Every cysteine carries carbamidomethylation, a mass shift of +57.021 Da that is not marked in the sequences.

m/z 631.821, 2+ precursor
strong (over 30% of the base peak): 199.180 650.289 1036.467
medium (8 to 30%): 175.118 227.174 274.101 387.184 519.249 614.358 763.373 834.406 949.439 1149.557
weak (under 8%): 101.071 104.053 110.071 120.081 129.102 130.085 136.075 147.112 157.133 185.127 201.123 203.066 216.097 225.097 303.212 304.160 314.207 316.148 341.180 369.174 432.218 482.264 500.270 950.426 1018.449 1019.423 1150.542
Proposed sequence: ILSDALMSQER
Estimated confidence: 99%
Calculated mass: 1261.6336 Da
Matched intensity: 86%
Cleavages seen: 10 of 10
Taxon: Nitrospira moscoviensis
Peak annotations: Imm-Q (101.071); Imm-M (104.053); internal AL-CO (157.133); y1+ (175.118); internal AL (185.127); a2+ (199.180); internal LS (201.123); internal SD (203.066); internal SQ (216.097); b2+ (227.174); internal SDA (274.101); y2+ (304.160); b3+ (314.207); internal LSD (316.148); internal LSDA (387.184); y3+ (432.218); b5+ (500.270); y4+ (519.249); y5+ (650.289); y6+ (763.373); y7+ (834.406); y8+ (949.439); y9-H2O+ (1018.449); y9+ (1036.467); y10+ (1149.557)

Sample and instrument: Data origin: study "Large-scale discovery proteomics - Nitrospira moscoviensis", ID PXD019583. Taxonomy: Nitrospira moscoviensis. Experimental condition: run type: fraction series; strain: M-1; genome: NZ_CP011801.1; material: cells; medium: NOB mineral salts medium with nitrite; setting: membrane bioreactor, steady state; extract: soluble protein fraction, high pH reversed-phase fractionated; fraction: high pH fraction 5. Proteolysis was carried out with trypsin. Run on Q Exactive.